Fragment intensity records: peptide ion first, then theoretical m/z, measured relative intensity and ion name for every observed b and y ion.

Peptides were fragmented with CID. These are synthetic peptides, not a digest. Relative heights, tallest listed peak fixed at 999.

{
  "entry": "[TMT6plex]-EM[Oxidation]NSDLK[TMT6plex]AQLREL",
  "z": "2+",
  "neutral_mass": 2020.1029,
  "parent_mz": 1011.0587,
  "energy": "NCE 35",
  "masses": [359.21, 417.25, 530.33, 600.39, 620.29, 646.85, 658.39, 682.37, 701.42, 707.32, 729.43, 758.44, 802.94, 822.35, 831.96, 880.99, 935.43, 945.51, 1086.68, 1199.77, 1292.69, 1314.79, 1363.73, 1401.83, 1491.79, 1515.87, 1604.87],
  "heights": [63, 32, 32, 200, 21, 11, 32, 21, 53, 32, 105, 589, 11, 579, 116, 242, 95, 410, 95, 999, 32, 21, 21, 63, 21, 32, 11],
  "annotation": ["b1", "y3", "y4", "y8++", "b3", "b7++", "y5", "b8++", "y10++", "b4", "y6", "y11++", "b10++", "b5", "y12++", "b11++", "b6", "b12++", "y7", "y8", "b7", "y9", "b8", "y10", "b9", "y11", "b10"]
}

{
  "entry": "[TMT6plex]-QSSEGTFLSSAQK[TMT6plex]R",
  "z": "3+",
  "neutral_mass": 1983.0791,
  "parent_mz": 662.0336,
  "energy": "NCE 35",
  "masses": [330.72, 358.23, 366.24, 445.26, 453.27, 509.81, 532.38, 633.87, 718.36, 726.90, 731.47, 770.42, 813.94, 818.50, 819.40, 905.54, 966.47, 1018.62, 1079.56, 1165.69, 1166.59, 1323.76, 1324.66, 1452.80],
  "heights": [116, 232, 23, 116, 70, 70, 163, 163, 139, 93, 116, 279, 883, 139, 349, 999, 279, 93, 93, 46, 70, 23, 23, 46],
  "annotation": ["y3++", "b1", "y4++", "b2", "y6++", "y7++", "y2", "y9++", "b5", "y11++", "y4", "y12++", "y13++", "y5", "b6", "y6", "b7", "y7", "b8", "y8", "b9", "y10", "b11", "y11"]
}

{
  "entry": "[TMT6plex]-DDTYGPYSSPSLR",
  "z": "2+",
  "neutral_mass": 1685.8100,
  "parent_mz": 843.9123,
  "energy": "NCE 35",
  "masses": [288.20, 345.20, 375.24, 453.74, 460.22, 472.29, 559.32, 561.27, 614.30, 646.35, 724.34, 781.36, 809.42, 878.41, 906.47, 963.49, 1041.47, 1126.55, 1128.50, 1215.54, 1227.60, 1312.59, 1342.63, 1399.62, 1512.71],
  "heights": [30, 290, 10, 10, 999, 140, 120, 230, 30, 140, 380, 380, 50, 30, 330, 569, 270, 320, 210, 230, 939, 20, 270, 50, 130],
  "annotation": ["y2", "b1", "y3", "y8++", "b2", "y4", "y5", "b3", "y11++", "y6", "b4", "b5", "y7", "b6", "y8", "y9", "b7", "y10", "b8", "b9", "y11", "b10", "y12", "b11", "b12"]
}

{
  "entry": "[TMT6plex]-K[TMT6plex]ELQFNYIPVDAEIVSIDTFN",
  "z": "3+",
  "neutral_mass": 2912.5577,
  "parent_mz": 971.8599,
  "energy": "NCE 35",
  "masses": [496.20, 609.87, 691.40, 696.32, 747.94, 795.39, 796.47, 846.00, 903.51, 908.47, 939.03, 1003.55, 1037.52, 1060.10, 1109.63, 1153.15, 1209.69, 1223.58, 1267.20, 1317.73, 1419.70, 1532.78],
  "heights": [20, 30, 170, 70, 999, 40, 20, 60, 30, 30, 50, 130, 10, 170, 490, 60, 130, 10, 30, 40, 190, 10],
  "annotation": ["y4", "b6++", "b7++", "y6", "b8++", "y7", "b9++", "b10++", "b11++", "y8", "b12++", "b13++", "y9", "b14++", "b15++", "b16++", "b17++", "y11", "b18++", "b19++", "y13", "y14"]
}

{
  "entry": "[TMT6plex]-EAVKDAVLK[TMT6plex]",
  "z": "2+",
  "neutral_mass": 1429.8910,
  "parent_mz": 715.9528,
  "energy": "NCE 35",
  "masses": [329.21, 359.21, 376.28, 386.72, 430.25, 471.78, 489.36, 501.33, 528.32, 529.32, 536.85, 588.43, 657.41, 659.47, 772.44, 774.49, 843.48, 902.59, 942.55, 1055.63, 1072.69],
  "heights": [10, 110, 999, 20, 10, 40, 410, 60, 30, 230, 20, 250, 70, 490, 60, 100, 370, 120, 170, 430, 120],
  "annotation": ["b4++", "b1", "y1", "b5++", "b2", "b7++", "y2", "y7++", "b8++", "b3", "y8++", "y3", "b4", "y4", "b5", "y5", "b6", "y6", "b7", "b8", "y8"]
}

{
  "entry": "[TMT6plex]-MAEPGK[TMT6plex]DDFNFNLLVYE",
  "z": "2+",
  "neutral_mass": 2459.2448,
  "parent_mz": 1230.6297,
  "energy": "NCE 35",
  "masses": [361.21, 432.25, 561.29, 636.36, 651.84, 658.34, 715.36, 725.38, 782.40, 855.93, 897.47, 912.95, 950.49, 969.50, 1011.51, 1015.01, 1026.04, 1072.62, 1075.57, 1157.10, 1158.58, 1187.65, 1302.68, 1449.74, 1563.79, 1710.86, 1899.97],
  "heights": [10, 20, 190, 10, 130, 30, 20, 10, 40, 50, 10, 390, 10, 669, 50, 10, 999, 40, 969, 150, 20, 100, 120, 10, 20, 10, 30],
  "annotation": ["b1", "b2", "b3", "y5", "b8++", "b4", "b5", "b9++", "b10++", "b11++", "y7", "b12++", "y14++", "b13++", "y8", "y15++", "b14++", "b6", "b15++", "b16++", "y9", "b7", "b8", "b9", "b10", "b11", "y14"]
}

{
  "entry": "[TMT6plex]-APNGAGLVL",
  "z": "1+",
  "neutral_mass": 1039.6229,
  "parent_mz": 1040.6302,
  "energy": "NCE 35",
  "masses": [301.21, 398.26, 512.30, 569.32, 640.36, 697.38, 740.43, 810.47, 909.54],
  "heights": [20, 20, 60, 50, 170, 160, 450, 649, 999],
  "annotation": ["b1", "b2", "b3", "b4", "b5", "b6", "y8", "b7", "b8"]
}

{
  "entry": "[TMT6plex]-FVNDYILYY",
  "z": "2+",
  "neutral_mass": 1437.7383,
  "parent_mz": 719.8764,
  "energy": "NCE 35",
  "masses": [345.14, 458.23, 571.31, 868.44, 981.52, 1094.61, 1257.67],
  "heights": [372, 115, 26, 77, 436, 999, 26],
  "annotation": ["y2", "y3", "y4", "b5", "b6", "b7", "b8"]
}

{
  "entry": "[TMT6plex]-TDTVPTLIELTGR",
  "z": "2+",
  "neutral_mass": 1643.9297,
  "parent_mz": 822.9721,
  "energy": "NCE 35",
  "masses": [331.22, 446.27, 547.29, 575.31, 600.35, 646.36, 688.40, 743.41, 801.48, 844.46, 902.53, 957.55, 999.58, 1070.63, 1098.65, 1199.67, 1312.76, 1314.73, 1470.83],
  "heights": [60, 709, 400, 70, 40, 579, 60, 30, 539, 70, 30, 140, 999, 90, 180, 829, 40, 140, 20],
  "annotation": ["b1", "y4", "b3", "y5", "y11++", "b4", "y6", "b5", "y7", "b6", "y8", "b7", "y9", "b8", "y10", "b9", "b10", "y12", "b12"]
}

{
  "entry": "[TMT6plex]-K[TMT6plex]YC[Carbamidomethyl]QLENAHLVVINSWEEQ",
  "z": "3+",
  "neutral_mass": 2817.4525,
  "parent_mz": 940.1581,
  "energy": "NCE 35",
  "masses": [405.16, 455.76, 519.79, 576.34, 587.43, 591.24, 640.86, 677.34, 678.27, 697.88, 712.86, 733.40, 750.49, 792.32, 801.93, 834.40, 858.47, 890.95, 905.40, 908.00, 910.52, 957.54, 1004.47, 1014.08, 1071.10, 1103.54, 1114.62, 1116.52, 1151.66, 1207.66, 1216.62, 1272.18, 1280.71, 1336.70, 1353.68, 1465.79],
  "heights": [10, 10, 20, 20, 20, 40, 60, 20, 20, 90, 20, 180, 10, 50, 430, 20, 579, 20, 80, 999, 50, 549, 40, 450, 270, 20, 140, 10, 10, 110, 10, 330, 40, 230, 10, 20],
  "annotation": ["y3", "b3++", "b4++", "b5++", "b1", "y4", "b6++", "y11++", "y5", "b7++", "y12++", "b8++", "b2", "y6", "b9++", "y14++", "b10++", "y15++", "y7", "b11++", "b3", "b12++", "y8", "b13++", "b14++", "y9", "b15++", "y18++", "b5", "b16++", "y10", "b17++", "b6", "b18++", "y11", "b8"]
}

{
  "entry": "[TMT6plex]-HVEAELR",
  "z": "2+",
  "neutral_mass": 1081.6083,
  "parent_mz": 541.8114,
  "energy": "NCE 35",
  "masses": [175.12, 288.20, 333.69, 358.70, 367.23, 398.21, 417.25, 454.76, 466.30, 488.28, 595.34, 617.33, 666.38, 716.39, 795.42, 908.50],
  "heights": [110, 959, 20, 20, 160, 130, 10, 50, 150, 290, 280, 150, 100, 170, 999, 160],
  "annotation": ["y1", "y2", "b4++", "y6++", "b1", "b5++", "y3", "b6++", "b2", "y4", "b3", "y5", "b4", "y6", "b5", "b6"]
}